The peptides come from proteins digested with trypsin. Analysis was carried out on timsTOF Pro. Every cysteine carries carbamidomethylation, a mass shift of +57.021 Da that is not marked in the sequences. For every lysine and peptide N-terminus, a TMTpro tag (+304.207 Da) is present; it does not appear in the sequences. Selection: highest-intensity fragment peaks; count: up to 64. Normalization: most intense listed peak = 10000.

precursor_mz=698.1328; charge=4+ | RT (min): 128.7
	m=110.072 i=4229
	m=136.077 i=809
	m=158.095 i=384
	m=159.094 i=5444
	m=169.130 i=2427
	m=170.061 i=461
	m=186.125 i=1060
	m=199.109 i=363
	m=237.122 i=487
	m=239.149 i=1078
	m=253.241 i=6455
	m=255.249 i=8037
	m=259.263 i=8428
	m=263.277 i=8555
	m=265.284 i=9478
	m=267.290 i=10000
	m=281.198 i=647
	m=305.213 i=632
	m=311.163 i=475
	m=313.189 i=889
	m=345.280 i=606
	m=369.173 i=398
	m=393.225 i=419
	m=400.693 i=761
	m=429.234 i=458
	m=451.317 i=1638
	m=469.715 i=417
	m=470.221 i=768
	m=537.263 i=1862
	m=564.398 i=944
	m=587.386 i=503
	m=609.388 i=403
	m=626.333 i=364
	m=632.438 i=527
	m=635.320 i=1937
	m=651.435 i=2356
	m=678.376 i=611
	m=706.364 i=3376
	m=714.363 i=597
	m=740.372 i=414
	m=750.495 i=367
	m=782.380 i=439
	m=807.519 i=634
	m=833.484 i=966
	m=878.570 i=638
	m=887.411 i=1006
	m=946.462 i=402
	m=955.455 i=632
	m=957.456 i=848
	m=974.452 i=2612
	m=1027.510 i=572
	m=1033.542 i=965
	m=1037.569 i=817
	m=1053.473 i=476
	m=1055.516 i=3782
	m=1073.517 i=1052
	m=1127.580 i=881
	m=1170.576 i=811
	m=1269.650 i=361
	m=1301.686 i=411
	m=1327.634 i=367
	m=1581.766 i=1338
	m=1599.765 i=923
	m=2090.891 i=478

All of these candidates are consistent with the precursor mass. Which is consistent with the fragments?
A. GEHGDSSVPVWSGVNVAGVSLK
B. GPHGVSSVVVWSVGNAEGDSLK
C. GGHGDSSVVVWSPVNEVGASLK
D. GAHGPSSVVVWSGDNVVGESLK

Candidate A. Number of matched b and y ions: 15 for A, 3 for B, 4 for C and 4 for D.

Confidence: high
Labelled peaks:
y1: 451.317
y2: 564.398
y3: 651.435
y4: 750.495
y5: 807.519
y6: 878.570
b5(2+): 400.693
b6: 887.411
b7: 974.452
b8: 1073.517
b8(2+): 537.263
b9: 1170.576
b10: 1269.650
b10(2+): 635.320
b13: 1599.765
b5-H2O: 782.380
b8-H2O: 1055.516
b13-H2O: 1581.766
Imm-H: 110.072
Imm-W: 159.094
cleaved tag: 305.213